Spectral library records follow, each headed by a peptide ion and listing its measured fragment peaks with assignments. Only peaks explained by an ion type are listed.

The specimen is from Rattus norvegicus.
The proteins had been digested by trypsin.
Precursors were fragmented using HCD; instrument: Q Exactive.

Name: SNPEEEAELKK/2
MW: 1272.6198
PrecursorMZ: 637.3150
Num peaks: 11
147.1131 40 y1
185.0572 33 b2-NH3
199.1074 42 internal-PE-CO
202.0822 66 b2
227.1032 60 internal-PE
356.1448 22 internal-PEE
536.7769 37 y9++
717.4173 27 y6
846.4521 45 y7
975.4935 46 y8
1072.5468 100 y9
Assignment confidence: high